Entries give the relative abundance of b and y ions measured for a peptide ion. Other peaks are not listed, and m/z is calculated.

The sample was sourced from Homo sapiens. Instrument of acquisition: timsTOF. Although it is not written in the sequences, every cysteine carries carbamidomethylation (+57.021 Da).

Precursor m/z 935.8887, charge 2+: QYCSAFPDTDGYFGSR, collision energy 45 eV
292.129 49 b2+
319.172 70 y3+
452.160 24 b3+
539.192 43 b4+
610.229 39 b5+
629.304 38 y5+
686.326 37 y6+
757.297 87 b6+
902.400 37 y8+
1017.427 100 y9+
1114.480 66 y10+
1261.548 28 y11+
1419.618 34 y13+

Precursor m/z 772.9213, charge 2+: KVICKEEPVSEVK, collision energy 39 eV
341.255 55 b3+
462.256 61 y4+
501.285 86 b4+
629.380 33 b5+
658.377 64 y6+
758.423 19 b6+
787.420 20 y7+
887.466 100 b7+
1170.619 33 b10+
1204.588 89 y10+
1299.661 39 b11+
1416.740 25 y12+

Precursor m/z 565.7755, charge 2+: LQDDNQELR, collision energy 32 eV
242.150 48 b2+
288.203 30 y2+
417.246 17 y3+
472.204 35 b4+
545.304 28 y4+
586.247 27 b5+
659.347 38 y5+
774.374 52 y6+
889.401 100 y7+
1017.460 57 y8+

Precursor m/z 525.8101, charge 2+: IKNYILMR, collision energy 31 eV
242.186 19 b2+
306.159 4 y2+
356.229 10 b3+
419.243 22 y3+
519.293 6 b4+
532.328 33 y4+
632.377 7 b5+
695.391 19 y5+
745.461 4 b6+
809.434 100 y6+
937.529 11 y7+

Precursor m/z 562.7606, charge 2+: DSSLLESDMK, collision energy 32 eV
290.098 70 b3+
403.182 79 b4+
480.212 90 y4+
609.255 64 y5+
645.309 36 b6+
722.339 100 y6+
732.341 52 b7+
835.423 81 y7+
922.455 20 y8+

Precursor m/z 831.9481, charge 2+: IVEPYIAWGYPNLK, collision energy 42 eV
213.160 13 b2+
260.197 12 y2+
342.202 15 b3+
374.240 13 y3+
439.255 14 b4+
471.293 79 y4+
602.318 13 b5+
634.356 20 y5+
691.377 71 y6+
715.403 9 b6+
786.440 11 b7+
877.457 100 y7+
948.494 94 y8+
972.519 6 b8+
1029.540 13 b9+
1061.578 25 y9+
1224.641 9 y10+
1321.694 9 y11+
1450.737 13 y12+

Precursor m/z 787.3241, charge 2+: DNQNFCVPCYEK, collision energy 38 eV
230.077 26 b2+
358.136 49 b3+
439.219 27 y3+
472.179 42 b4+
599.249 14 y4+
619.247 33 b5+
696.302 100 y5+
779.278 15 b6+
795.371 9 y6+
878.346 3 b7+
955.401 17 y7+
1102.470 20 y8+
1216.513 10 y9+